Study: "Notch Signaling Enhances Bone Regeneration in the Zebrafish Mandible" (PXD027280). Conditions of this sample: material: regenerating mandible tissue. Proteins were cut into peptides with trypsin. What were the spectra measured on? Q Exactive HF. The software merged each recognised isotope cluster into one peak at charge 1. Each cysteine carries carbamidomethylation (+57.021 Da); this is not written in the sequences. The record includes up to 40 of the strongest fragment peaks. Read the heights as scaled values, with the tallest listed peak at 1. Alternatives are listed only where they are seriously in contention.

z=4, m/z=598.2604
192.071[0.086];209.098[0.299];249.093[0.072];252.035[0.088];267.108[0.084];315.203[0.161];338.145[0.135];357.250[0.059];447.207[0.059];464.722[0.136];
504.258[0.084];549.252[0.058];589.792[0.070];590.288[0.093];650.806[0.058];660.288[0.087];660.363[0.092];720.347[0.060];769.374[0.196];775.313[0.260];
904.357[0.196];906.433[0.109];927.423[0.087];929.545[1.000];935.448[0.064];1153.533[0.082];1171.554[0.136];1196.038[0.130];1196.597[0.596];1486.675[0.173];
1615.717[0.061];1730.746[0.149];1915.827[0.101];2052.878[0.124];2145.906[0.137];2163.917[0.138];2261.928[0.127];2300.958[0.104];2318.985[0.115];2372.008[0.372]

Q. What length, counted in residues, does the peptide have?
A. It contains 19 residues.

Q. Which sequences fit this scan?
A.
  AHEHGQDEWEHQHHQYGHK (0.99)

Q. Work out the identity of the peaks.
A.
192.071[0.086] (unassigned);209.098[0.299] (unassigned);249.093[0.072] (unassigned);252.035[0.088] (unassigned);267.108[0.084] (unassigned);315.203[0.161] (unassigned);338.145[0.135] (b3);357.250[0.059] (unassigned);447.207[0.059] (unassigned);464.722[0.136] (unassigned);
504.258[0.084] (y4);549.252[0.058] (unassigned);589.792[0.070] (unassigned);590.288[0.093] (unassigned);650.806[0.058] (y10^2);660.288[0.087] (b6);660.363[0.092] (unassigned);720.347[0.060] (unassigned);769.374[0.196] (y6);775.313[0.260] (b7);
904.357[0.196] (b8);906.433[0.109] (y7);927.423[0.087] (unassigned);929.545[1.000] (unassigned);935.448[0.064] (unassigned);1153.533[0.082] (unassigned);1171.554[0.136] (y9);1196.038[0.130] (unassigned);1196.597[0.596] (unassigned);1486.675[0.173] (y11);
1615.717[0.061] (y12);1730.746[0.149] (y13);1915.827[0.101] (y15);2052.878[0.124] (y16);2145.906[0.137] (unassigned);2163.917[0.138] (y17-18);2261.928[0.127] (unassigned);2300.958[0.104] (y18-18);2318.985[0.115] (y18);2372.008[0.372] (unassigned)

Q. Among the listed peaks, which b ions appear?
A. b3, b6, b7 and b8.

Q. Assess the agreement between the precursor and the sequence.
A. Theoretical m/z = 598.2603, thus error = +0.1 ppm.